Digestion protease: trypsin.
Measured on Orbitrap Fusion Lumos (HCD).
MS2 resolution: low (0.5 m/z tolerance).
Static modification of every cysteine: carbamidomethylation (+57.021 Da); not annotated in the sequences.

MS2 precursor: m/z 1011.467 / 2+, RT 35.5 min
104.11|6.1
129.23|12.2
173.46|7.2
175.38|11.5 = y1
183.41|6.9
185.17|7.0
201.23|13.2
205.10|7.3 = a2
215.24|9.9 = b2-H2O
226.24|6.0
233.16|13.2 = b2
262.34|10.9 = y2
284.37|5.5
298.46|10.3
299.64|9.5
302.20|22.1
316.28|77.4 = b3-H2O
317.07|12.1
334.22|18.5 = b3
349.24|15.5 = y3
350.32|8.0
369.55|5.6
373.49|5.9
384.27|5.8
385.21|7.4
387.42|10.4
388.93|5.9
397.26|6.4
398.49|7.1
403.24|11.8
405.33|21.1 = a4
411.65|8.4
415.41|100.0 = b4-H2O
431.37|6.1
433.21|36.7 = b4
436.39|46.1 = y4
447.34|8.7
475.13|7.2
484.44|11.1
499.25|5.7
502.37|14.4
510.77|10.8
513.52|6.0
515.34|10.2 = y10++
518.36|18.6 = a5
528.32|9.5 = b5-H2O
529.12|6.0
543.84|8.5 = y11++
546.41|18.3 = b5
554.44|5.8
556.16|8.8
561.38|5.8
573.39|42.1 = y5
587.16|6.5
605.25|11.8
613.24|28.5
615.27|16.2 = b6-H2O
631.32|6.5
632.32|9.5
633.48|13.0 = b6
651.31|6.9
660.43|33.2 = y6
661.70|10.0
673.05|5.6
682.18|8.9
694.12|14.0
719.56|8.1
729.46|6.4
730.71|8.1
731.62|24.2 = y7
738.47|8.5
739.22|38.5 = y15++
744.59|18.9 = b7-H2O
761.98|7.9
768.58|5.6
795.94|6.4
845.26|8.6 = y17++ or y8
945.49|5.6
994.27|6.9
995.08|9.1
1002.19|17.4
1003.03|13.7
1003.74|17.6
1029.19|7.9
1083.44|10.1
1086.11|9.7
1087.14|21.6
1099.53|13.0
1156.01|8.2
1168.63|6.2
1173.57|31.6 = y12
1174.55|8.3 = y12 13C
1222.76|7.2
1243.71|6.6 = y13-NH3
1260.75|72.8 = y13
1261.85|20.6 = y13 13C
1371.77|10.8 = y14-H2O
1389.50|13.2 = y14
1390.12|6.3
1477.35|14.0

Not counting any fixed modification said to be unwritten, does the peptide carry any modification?
Nope.

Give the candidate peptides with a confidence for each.
- MTTVLSESSGPSNASHSSSR [99%]

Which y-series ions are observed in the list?
y1, y2, y3, y4, y5, y6, y7, y10, y11, y12, y13, y14 and y15.

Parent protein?
Phospholipid transfer protein C2CD2L (C2cd2l, Q80X80), residues 478 to 497.

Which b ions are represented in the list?
b2, b3, b4, b5 and b6.